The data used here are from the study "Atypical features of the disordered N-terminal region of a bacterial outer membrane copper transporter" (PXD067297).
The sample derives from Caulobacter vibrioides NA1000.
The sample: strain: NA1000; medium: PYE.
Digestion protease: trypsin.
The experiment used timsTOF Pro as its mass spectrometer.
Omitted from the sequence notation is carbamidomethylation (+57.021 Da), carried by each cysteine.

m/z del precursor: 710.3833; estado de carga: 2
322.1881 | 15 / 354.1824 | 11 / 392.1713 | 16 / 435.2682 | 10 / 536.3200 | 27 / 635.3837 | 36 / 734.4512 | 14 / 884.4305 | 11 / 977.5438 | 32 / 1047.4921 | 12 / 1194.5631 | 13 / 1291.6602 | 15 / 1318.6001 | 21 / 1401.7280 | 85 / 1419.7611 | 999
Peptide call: KNEADQVVTLFR (strong)
Formula: C62H102N18O20 | Intensity explained: 89% | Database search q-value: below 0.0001 | Source protein: GMP synthase [glutamine-hydrolyzing] (guaA, B8GVI7) | Protein positions: 262-273 | Protein's organism: Caulobacter vibrioides | Order not fixed by the main ion series: N2-A4, D5-Q6, F11-R12
Assigned peaks: 322.1881 (y2); 435.2682 (y3); 536.3200 (y4); 635.3837 (y5); 734.4512 (y6); 977.5438 (y8); 1291.6602 (y11); 884.4305 (b8); 354.1824 (b3-H2O); 1419.7611 (prec)